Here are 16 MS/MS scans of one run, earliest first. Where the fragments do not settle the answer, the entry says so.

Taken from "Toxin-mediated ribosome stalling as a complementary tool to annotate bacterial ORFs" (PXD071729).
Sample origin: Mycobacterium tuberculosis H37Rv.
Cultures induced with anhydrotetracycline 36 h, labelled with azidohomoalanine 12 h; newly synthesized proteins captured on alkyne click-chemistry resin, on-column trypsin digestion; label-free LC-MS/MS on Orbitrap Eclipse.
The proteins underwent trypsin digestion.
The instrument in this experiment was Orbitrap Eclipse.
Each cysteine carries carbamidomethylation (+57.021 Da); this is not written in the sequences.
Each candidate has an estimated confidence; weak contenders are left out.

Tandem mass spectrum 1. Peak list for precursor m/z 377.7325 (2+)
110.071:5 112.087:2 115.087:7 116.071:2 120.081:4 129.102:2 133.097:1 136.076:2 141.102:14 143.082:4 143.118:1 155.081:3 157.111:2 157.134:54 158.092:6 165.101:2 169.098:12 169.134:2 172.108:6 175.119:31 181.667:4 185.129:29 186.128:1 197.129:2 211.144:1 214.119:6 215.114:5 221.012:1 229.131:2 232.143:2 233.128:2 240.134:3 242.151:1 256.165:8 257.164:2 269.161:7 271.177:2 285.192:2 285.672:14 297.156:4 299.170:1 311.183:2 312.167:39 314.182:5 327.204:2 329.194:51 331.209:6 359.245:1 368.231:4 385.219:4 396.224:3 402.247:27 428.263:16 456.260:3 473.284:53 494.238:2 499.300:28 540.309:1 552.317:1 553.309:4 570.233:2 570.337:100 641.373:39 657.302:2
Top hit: LAAAVPGR [firm]
Molecular formula: C33H59N11O9
Calculated mass: 753.4497 Da
Bonds covered: 7 of 7
Taxon: Mycobacterium tuberculosis
Peak identities:
| m/z | ion |
|---|---|
| 175.119 | y1 |
| 232.143 | y2 |
| 329.194 | y3 |
| 428.263 | y4 |
| 499.300 | y5 |
| 570.337 | y6 |
| 285.672 | y6^2+ |
| 641.373 | y7 |
| 185.129 | b2 |
| 256.165 | b3 |
| 327.204 | b4 |
| 158.092 | y1-NH3 |
| 215.114 | y2-NH3 |
| 311.183 | y3-H2O |
| 312.167 | y3-NH3 |
| 553.309 | y6-NH3 |
| 157.134 | a2 |
| 115.087 | AA-CO internal |
| 143.082 | AA internal |
| 155.081 | PG internal |
| 169.134 | VP-CO internal |
| 197.129 | VP internal |
| 214.119 | AAA internal |
| 242.151 | AAV internal |
| 112.087 | imm(R-NH3) |

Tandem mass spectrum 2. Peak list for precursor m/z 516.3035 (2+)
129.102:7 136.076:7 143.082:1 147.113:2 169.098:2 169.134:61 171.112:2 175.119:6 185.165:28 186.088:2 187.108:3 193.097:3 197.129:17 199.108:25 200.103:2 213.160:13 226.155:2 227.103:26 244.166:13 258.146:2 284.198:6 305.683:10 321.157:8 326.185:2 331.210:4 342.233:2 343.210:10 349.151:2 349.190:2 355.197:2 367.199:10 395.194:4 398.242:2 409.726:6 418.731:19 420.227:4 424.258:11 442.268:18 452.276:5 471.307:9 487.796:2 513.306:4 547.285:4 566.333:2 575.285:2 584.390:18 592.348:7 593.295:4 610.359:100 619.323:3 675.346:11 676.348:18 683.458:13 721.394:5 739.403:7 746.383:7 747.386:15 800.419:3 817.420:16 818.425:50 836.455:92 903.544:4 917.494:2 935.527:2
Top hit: GAGYVLKPAR [good]
Molecular formula: C47H78N14O12
Calculated mass: 1030.5924 Da
Bonds covered: 8 of 9
Taxon: Mycobacterium tuberculosis
Peak identities:
| m/z | ion |
|---|---|
| 175.119 | y1 |
| 343.210 | y3 |
| 471.307 | y4 |
| 584.390 | y5 |
| 683.458 | y6 |
| 342.233 | y6^2+ |
| 903.544 | y8 |
| 452.276 | y8^2+ |
| 487.796 | y9^2+ |
| 186.088 | b3 |
| 349.151 | b4 |
| 326.185 | y3-NH3 |
| 321.157 | a4 |
| 136.076 | imm(Y) |
Likely also present: LVAAGASEVGR/2 at m/z 515.29, with b2 213.160, b3 284.198, y3 331.210, y5 547.285, y7 675.346, y8 746.383, y9 817.420

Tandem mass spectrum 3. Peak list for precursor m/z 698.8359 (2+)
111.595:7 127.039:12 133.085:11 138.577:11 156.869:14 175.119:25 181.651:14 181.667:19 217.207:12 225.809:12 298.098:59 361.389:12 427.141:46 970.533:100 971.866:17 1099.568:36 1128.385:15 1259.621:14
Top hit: CHEPSEAVVAAAR [good]
Molecular formula: C57H93N19O20S
Calculated mass: 1395.6565 Da
Bonds covered: 3 of 12
Taxon: Mycobacterium tuberculosis
Peak identities:
| m/z | ion |
|---|---|
| 175.119 | y1 |
| 970.533 | y10 |
| 1099.568 | y11 |
| 298.098 | b2 |
| 427.141 | b3 |

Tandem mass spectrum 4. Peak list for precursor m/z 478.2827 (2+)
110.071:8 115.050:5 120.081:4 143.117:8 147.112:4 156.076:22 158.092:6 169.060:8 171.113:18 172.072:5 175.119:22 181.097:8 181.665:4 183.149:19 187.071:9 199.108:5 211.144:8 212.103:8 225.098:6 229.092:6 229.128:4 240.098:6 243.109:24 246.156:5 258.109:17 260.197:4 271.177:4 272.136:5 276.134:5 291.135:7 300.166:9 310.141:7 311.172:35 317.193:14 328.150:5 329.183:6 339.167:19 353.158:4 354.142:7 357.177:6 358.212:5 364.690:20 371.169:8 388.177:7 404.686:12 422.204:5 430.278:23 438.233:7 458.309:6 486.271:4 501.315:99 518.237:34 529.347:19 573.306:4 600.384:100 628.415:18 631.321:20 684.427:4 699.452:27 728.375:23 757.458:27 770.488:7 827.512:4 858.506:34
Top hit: PTEVAAVIR [good]
Molecular formula: C42H74N12O13
Calculated mass: 954.5498 Da
Bonds covered: 6 of 8
Peak identities:
| m/z | ion |
|---|---|
| 175.119 | y1 |
| 458.309 | y4 |
| 529.347 | y5 |
| 628.415 | y6 |
| 757.458 | y7 |
| 858.506 | y8 |
| 199.108 | b2 |
| 328.150 | b3 |
| 158.092 | y1-NH3 |
| 271.177 | y2-NH3 |
| 181.097 | b2-H2O |
| 310.141 | b3-H2O |
| 171.113 | a2 |
Likely also present: EGAVVALAAR/2 at m/z 478.78, with b2 187.071, y2 246.156, b3 258.109, y3 317.193, b4 357.177, y4 430.278, y5 501.315, y6 600.384, y7 699.452, y8 770.488, y9 827.512

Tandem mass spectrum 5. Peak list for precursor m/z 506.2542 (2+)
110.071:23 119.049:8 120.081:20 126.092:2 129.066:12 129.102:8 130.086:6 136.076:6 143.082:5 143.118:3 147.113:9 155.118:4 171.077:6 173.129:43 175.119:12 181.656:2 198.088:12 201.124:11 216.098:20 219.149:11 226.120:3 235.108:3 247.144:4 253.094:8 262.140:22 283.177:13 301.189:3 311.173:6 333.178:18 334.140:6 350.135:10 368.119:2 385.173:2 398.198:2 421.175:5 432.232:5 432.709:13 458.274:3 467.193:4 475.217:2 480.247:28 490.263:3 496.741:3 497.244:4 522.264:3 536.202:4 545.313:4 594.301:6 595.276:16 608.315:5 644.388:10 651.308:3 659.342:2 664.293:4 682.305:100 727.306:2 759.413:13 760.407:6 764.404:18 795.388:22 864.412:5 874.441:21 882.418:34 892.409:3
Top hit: HDDVIAWR [firm]
Molecular formula: C45H66N14O13
Calculated mass: 1010.4934 Da
Bonds covered: 7 of 7
Taxon: Mycobacterium tuberculosis
Peak identities:
| m/z | ion |
|---|---|
| 175.119 | y1 |
| 432.232 | y3 |
| 545.313 | y4 |
| 644.388 | y5 |
| 759.413 | y6 |
| 874.441 | y7 |
| 253.094 | b2 |
| 368.119 | b3 |
| 467.193 | b4 |
| 651.308 | b6 |
| 497.244 | prec-H2O^2+ |
| 110.071 | imm(H) |
Likely also present: GASLSDFADK/2 at m/z 505.74, with b2 129.066, y1 147.113, b3 216.098, y2 262.140, y3 333.178, y4 480.247, y5 595.276, y6 682.305, y7 795.388, y8 882.418

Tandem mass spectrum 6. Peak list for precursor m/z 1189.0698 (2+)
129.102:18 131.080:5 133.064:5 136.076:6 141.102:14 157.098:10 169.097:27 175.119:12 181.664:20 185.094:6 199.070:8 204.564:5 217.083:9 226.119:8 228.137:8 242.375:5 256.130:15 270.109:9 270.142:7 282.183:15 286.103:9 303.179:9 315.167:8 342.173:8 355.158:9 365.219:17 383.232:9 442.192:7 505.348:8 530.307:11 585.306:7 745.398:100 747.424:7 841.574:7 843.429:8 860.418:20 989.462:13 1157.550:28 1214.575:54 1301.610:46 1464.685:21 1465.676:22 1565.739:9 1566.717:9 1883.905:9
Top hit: GVASESPALTYSGPAEDGSAQVQR [firm]
Molecular formula: C99H157N29O39
Calculated mass: 2376.1193 Da
Bonds covered: 14 of 23
Taxon: Mycobacterium tuberculosis
Peak identities:
| m/z | ion |
|---|---|
| 175.119 | y1 |
| 303.179 | y2 |
| 530.307 | y4 |
| 745.398 | y7 |
| 860.418 | y8 |
| 989.462 | y9 |
| 1157.550 | y11 |
| 1214.575 | y12 |
| 1301.610 | y13 |
| 1464.685 | y14 |
| 1565.739 | y15 |
| 157.098 | b2 |
| 228.137 | b3 |
| 315.167 | b4 |
| 129.102 | a2 |
| 141.102 | PA-CO internal |
| 169.097 | PA internal |
| 185.094 | SP internal |
| 199.070 | SE-H2O internal |
| 217.083 | SE internal |
| 226.119 | GPA internal |
| 256.130 | SPA internal |
| 282.183 | PAL internal |
| 383.232 | PALT internal |
| 136.076 | imm(Y) |

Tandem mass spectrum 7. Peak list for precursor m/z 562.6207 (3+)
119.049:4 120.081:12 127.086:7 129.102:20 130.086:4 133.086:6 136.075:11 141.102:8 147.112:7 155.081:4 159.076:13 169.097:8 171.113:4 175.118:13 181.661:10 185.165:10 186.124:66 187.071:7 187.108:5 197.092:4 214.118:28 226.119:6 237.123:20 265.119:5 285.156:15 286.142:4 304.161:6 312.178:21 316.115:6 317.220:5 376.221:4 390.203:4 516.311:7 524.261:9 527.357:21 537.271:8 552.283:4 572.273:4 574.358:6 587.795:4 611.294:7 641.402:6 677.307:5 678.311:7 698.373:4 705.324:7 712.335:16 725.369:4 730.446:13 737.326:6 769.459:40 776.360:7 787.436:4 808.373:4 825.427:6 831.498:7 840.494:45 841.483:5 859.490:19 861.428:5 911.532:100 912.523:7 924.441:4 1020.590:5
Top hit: LKNPMNYLTSPDHR [good]
Molecular formula: C73H116N22O22S
Calculated mass: 1684.8355 Da
Bonds covered: 7 of 13
Taxon: Mycobacterium tuberculosis
Peak identities:
| m/z | ion |
|---|---|
| 175.118 | y1 |
| 312.178 | y2 |
| 524.261 | y4 |
| 611.294 | y5 |
| 712.335 | y6 |
| 825.427 | y7 |
| 698.373 | b6 |
| 861.428 | b7 |
| 136.075 | imm(Y) |
Likely also present: LVAEKDSITGVVVASAK/3 at m/z 562.99, with y1 147.112, y4 376.221, y6 574.358, y8 730.446, y9 831.498

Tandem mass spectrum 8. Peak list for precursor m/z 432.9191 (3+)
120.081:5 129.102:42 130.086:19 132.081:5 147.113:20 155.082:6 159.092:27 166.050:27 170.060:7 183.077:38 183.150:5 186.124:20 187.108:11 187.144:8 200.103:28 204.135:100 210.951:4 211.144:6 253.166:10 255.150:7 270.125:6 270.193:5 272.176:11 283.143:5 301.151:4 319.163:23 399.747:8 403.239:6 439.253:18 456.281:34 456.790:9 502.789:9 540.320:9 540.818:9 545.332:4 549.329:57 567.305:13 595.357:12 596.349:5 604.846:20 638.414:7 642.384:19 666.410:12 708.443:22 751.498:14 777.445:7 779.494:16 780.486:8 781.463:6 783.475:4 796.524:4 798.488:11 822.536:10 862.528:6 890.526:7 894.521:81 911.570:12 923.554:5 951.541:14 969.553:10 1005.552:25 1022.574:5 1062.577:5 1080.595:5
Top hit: AQWLRPLLDGK [firm]
Molecular formula: C60H97N17O15
Calculated mass: 1295.7350 Da
Bonds covered: 8 of 10
Taxon: Mycobacterium tuberculosis
Peak identities:
| m/z | ion |
|---|---|
| 147.113 | y1 |
| 204.135 | y2 |
| 319.163 | y3 |
| 545.332 | y5 |
| 642.384 | y6 |
| 798.488 | y7 |
| 399.747 | y7^2+ |
| 911.570 | y8 |
| 549.329 | y9^2+ |
| 200.103 | b2 |
| 129.102 | y1-H2O |
| 130.086 | y1-NH3 |
| 186.124 | y2-H2O |
| 187.108 | y2-NH3 |
| 301.151 | y3-H2O |
| 781.463 | y7-NH3 |
| 540.320 | y9-H2O^2+ |
| 540.818 | y9-NH3^2+ |
| 604.846 | y10-NH3^2+ |
| 183.077 | b2-NH3 |
| 567.305 | b10-NH3^2+ |
| 183.150 | PL-CO internal |
| 211.144 | PL internal |
| 270.193 | LR internal |
| 439.253 | PLLD internal |
| 159.092 | imm(W) |

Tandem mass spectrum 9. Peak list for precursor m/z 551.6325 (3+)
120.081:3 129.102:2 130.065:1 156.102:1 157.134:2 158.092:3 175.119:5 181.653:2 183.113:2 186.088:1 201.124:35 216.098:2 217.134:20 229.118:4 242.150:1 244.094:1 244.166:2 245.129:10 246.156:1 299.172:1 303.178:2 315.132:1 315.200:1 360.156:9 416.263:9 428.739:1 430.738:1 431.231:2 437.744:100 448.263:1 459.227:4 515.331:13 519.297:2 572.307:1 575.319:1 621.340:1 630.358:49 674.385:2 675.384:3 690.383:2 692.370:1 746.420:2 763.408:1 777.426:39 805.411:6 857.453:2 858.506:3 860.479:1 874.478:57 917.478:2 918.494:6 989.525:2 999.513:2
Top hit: TNLGHLEAAAGVAGLMK [good]
Molecular formula: C71H121N21O22S
Calculated mass: 1651.8716 Da
Bonds covered: 5 of 16
Taxon: Mycobacterium tuberculosis
Peak identities:
| m/z | ion |
|---|---|
| 448.263 | y4 |
| 519.297 | y5 |
| 675.384 | y7 |
| 746.420 | y8 |
| 216.098 | b2 |
| 129.102 | y1-H2O |
| 431.231 | y4-NH3 |
| 999.513 | y11-H2O |
Likely also present: DIPFDVIQR/2 at m/z 551.80, with y1 175.119, b2 229.118, y2 303.178, y3 416.263, y4 515.331, y5 630.358, y6 777.426, y7 874.478

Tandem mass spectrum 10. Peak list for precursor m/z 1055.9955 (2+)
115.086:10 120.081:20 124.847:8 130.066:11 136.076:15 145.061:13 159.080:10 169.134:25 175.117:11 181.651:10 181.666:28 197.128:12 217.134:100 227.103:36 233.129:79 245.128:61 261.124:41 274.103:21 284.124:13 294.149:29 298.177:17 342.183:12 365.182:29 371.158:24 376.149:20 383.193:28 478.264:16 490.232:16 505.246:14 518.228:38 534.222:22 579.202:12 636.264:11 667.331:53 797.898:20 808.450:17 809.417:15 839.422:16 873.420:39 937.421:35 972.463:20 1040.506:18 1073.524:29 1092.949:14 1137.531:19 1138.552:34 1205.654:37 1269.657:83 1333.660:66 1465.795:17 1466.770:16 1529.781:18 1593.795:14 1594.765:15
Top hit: SGEPFPYPVTVGYM[+15.9949]YIM[+15.9949]K [good]
Molecular formula: C99H143N19O28S2
Calculated mass: 2109.9791 Da
Bonds covered: 8 of 17
Taxon: Mycobacterium tuberculosis
Peak identities:
| m/z | ion |
|---|---|
| 294.149 | y2 |
| 937.421 | y7 |
| 1137.531 | y9 |
| 1333.660 | y11 |
| 667.331 | y11^2+ |
| 1593.795 | y13 |
| 145.061 | b2 |
| 274.103 | b3 |
| 371.158 | b4 |
| 518.228 | b5 |
| 873.420 | y7-CH4SO |
| 1269.657 | y11-CH4SO |
| 1529.781 | y13-CH4SO |
| 490.232 | a5 |
| 284.124 | GEP internal |
| 298.177 | PVT internal |
| 342.183 | PFP internal |
| 505.246 | PFPY internal |
| 120.081 | imm(F) |
| 136.076 | imm(Y) |

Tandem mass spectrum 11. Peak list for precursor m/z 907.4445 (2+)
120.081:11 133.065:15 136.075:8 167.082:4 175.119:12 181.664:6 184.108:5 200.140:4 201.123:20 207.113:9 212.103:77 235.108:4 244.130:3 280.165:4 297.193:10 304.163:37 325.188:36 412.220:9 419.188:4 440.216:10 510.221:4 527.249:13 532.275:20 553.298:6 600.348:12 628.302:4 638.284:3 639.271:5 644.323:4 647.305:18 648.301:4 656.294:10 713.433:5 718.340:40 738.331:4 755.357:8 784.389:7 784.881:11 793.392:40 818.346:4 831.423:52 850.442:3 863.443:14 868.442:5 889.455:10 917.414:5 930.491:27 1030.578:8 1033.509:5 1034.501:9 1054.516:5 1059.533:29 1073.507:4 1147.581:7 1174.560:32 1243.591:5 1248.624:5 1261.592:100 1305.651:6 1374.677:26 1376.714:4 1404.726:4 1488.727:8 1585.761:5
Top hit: DIPNISDEVLADLDER [firm]
Molecular formula: C76H124N20O31
Calculated mass: 1812.8741 Da
Bonds covered: 14 of 15
Taxon: Mycobacterium tuberculosis
Peak identities:
| m/z | ion |
|---|---|
| 175.119 | y1 |
| 304.163 | y2 |
| 419.188 | y3 |
| 532.275 | y4 |
| 647.305 | y5 |
| 718.340 | y6 |
| 831.423 | y7 |
| 930.491 | y8 |
| 1059.533 | y9 |
| 1174.560 | y10 |
| 1261.592 | y11 |
| 1374.677 | y12 |
| 1488.727 | y13 |
| 1585.761 | y14 |
| 793.392 | y14^2+ |
| 440.216 | b4 |
| 553.298 | b5 |
| 755.357 | b7 |
| 1243.591 | y11-H2O |
| 784.389 | y14-H2O^2+ |
| 784.881 | y14-NH3^2+ |
| 738.331 | b7-NH3 |
| 201.123 | a2 |
| 412.220 | a4 |
| 184.108 | PN-CO internal |
| 212.103 | PN internal |
| 325.188 | IPN internal |
| 527.249 | PNISD internal |
| 656.294 | PNISDE internal |

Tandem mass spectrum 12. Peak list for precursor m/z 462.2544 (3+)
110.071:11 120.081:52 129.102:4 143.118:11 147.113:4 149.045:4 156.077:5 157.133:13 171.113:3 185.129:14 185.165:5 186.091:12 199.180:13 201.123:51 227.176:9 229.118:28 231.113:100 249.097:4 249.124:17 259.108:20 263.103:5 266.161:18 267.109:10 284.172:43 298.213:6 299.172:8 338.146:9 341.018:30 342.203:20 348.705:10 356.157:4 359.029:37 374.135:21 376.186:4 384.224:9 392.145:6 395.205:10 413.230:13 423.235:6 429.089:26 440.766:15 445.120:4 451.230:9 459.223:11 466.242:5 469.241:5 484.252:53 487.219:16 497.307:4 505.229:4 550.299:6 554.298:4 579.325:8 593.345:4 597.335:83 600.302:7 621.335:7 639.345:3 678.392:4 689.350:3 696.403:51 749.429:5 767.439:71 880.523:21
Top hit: EFDLLAVLAEHK [firm]
Molecular formula: C64H101N15O19
Calculated mass: 1383.7398 Da
Bonds covered: 8 of 11
Taxon: Mycobacterium tuberculosis
Peak identities:
| m/z | ion |
|---|---|
| 147.113 | y1 |
| 284.172 | y2 |
| 484.252 | y4 |
| 597.335 | y5 |
| 299.172 | y5^2+ |
| 696.403 | y6 |
| 348.705 | y6^2+ |
| 767.439 | y7 |
| 384.224 | y7^2+ |
| 880.523 | y8 |
| 440.766 | y8^2+ |
| 497.307 | y9^2+ |
| 392.145 | b3 |
| 505.229 | b4 |
| 689.350 | b6 |
| 129.102 | y1-H2O |
| 266.161 | y2-H2O |
| 395.205 | y3-H2O |
| 466.242 | y4-H2O |
| 579.325 | y5-H2O |
| 678.392 | y6-H2O |
| 749.429 | y7-H2O |
| 259.108 | b2-H2O |
| 374.135 | b3-H2O |
| 487.219 | b4-H2O |
| 600.302 | b5-H2O |
| 249.124 | a2 |
| 143.118 | AV-CO internal |
| 157.133 | LA-CO internal |
| 171.113 | AV internal |
| 185.129 | LA internal |
| 199.180 | LL-CO internal |
| 201.123 | DL-CO internal |
| 227.176 | LL internal |
| 229.118 | DL internal |
| 249.097 | EH-H2O internal |
| 263.103 | FD internal |
| 267.109 | EH internal |
| 298.213 | LLA internal |
| 338.146 | AEH internal |
| 342.203 | DLL internal |
| 376.186 | FDL internal |
| 451.230 | LAEH internal |
| 110.071 | imm(H) |
| 120.081 | imm(F) |

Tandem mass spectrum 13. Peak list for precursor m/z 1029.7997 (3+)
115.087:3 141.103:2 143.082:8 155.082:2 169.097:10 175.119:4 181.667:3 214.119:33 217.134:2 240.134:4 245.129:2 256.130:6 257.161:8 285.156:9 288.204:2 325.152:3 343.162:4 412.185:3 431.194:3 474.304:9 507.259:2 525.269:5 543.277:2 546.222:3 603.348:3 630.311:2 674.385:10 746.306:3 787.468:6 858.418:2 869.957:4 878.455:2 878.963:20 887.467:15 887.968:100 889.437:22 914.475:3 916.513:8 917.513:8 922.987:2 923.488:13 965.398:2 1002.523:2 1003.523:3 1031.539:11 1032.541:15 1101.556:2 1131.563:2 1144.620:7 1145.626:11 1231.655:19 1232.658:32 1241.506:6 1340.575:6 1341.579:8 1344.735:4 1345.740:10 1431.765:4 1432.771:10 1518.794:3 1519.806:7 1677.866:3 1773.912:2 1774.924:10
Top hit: YRTDNGEEFEVPFADDAEIPGTWLCR [good]
Molecular formula: C136H195N35O46S
Calculated mass: 3086.3716 Da
Bonds covered: 7 of 25
Taxon: Mycobacterium tuberculosis
Peak identities:
| m/z | ion |
|---|---|
| 175.119 | y1 |
| 889.437 | y7 |
| 1002.523 | y8 |
| 1131.563 | y9 |
| 965.398 | b8 |
| 1241.506 | b10 |
| 1340.575 | b11 |
| 1341.579 | b11 iso1 |
Likely also present: AAAAPGTSSLSLDEIAESVIR/2 at m/z 1029.54, with b2 143.082, b3 214.119, b4 285.156, y2 288.204, y4 474.304, y5 603.348, y6 674.385, y7 787.468, y8 916.513, y9 1031.539, y10 1144.620, y11 1231.655, y12 1344.735, y13 1431.765, y14 1518.794

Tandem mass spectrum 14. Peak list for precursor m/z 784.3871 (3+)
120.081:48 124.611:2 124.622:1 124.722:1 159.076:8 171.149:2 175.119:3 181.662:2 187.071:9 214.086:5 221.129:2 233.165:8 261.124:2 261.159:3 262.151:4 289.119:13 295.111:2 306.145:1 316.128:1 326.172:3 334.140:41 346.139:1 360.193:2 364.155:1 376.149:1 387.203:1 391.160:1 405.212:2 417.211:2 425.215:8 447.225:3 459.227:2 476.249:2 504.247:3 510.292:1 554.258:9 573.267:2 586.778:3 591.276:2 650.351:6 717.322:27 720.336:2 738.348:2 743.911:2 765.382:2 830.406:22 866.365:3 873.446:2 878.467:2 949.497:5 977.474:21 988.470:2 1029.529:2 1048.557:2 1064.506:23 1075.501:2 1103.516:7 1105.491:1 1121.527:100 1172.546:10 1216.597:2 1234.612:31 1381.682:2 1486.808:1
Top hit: VVLGGSGFDTFVPSDFTDSYIK [tentative]
Peak identities:
| m/z | ion |
|---|---|
| 510.292 | y4 |
| 873.446 | y7 |
| 988.470 | y8 |
| 1075.501 | y9 |
| 1172.546 | y10 |
| 586.778 | y10^2+ |
| 171.149 | a2 |
| 120.081 | imm(F) |
Likely also present: DAFLGSFLYEYSR/2 at m/z 784.38, with y1 175.119, b2 187.071, y2 262.151, b3 334.140, y3 425.215, b4 447.225, b5 504.247, y4 554.258, b6 591.276, y5 717.322, b7 738.348, y6 830.406, y7 977.474, y8 1064.506, y9 1121.527, y10 1234.612, y11 1381.682

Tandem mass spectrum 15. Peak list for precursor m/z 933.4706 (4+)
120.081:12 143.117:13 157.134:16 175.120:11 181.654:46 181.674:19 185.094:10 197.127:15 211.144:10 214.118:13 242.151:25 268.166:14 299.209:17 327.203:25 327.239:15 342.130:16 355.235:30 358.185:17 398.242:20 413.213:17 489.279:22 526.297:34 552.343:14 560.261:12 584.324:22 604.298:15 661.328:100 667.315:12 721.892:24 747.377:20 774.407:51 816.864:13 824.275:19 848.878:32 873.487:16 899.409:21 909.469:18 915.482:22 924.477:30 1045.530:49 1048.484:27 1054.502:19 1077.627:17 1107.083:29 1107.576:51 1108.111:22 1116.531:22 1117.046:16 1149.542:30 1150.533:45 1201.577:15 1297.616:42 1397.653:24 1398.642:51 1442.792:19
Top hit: AAALAQPVILEPIM[+15.9949]AVEVTTPEDYM[+15.9949]GDVIGDLNSR [good]
Molecular formula: C162H264N40O56S2
Calculated mass: 3729.8481 Da
Bonds covered: 14 of 34
Taxon: Mycobacterium tuberculosis
Peak identities:
| m/z | ion |
|---|---|
| 175.120 | y1 |
| 489.279 | y4 |
| 604.298 | y5 |
| 661.328 | y6 |
| 774.407 | y7 |
| 873.487 | y8 |
| 1045.530 | y10 |
| 848.878 | y15^2+ |
| 899.409 | y16^2+ |
| 214.118 | b3 |
| 327.203 | b4 |
| 398.242 | b5 |
| 526.297 | b6 |
| 1077.627 | b11 |
| 358.185 | y3-H2O |
| 299.209 | a4 |
| 342.130 | PED internal |
| 552.343 | PVILE internal |
Likely also present: ALGLLTFTTDLNDLSDR/2 at m/z 932.99, with b3 242.151, b4 355.235, y10 1149.542, y12 1397.653

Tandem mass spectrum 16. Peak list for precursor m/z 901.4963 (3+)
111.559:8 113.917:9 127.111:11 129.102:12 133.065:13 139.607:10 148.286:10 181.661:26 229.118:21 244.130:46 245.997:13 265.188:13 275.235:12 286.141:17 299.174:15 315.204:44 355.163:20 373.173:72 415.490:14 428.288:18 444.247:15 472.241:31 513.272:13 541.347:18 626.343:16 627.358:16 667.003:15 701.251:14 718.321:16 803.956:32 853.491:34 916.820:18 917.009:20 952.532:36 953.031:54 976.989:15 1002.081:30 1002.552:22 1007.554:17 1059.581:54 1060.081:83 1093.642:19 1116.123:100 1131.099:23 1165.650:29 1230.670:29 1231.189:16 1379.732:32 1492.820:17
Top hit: SGVEVLDVAQVLLGSLDHDKAQLPAK [good]
Molecular formula: C119H200N32O39
Calculated mass: 2701.4650 Da
Bonds covered: 11 of 25
Taxon: Mycobacterium tuberculosis
Peak identities:
| m/z | ion |
|---|---|
| 315.204 | y3 |
| 428.288 | y4 |
| 1007.554 | y9 |
| 1379.732 | y13 |
| 1492.820 | y14 |
| 952.532 | y18^2+ |
| 1002.081 | y19^2+ |
| 1059.581 | y20^2+ |
| 1116.123 | y21^2+ |
| 1165.650 | y22^2+ |
| 244.130 | b3 |
| 373.173 | b4 |
| 472.241 | b5 |
| 129.102 | y1-H2O |
| 853.491 | y8-NH3 |
| 355.163 | b4-H2O |
| 444.247 | a5 |
| 229.118 | VE internal |
| 286.141 | GVE internal |
| 299.174 | VAQ internal |
| 953.031 | y18^2+ iso1 |
| 1060.081 | y20^2+ iso1 |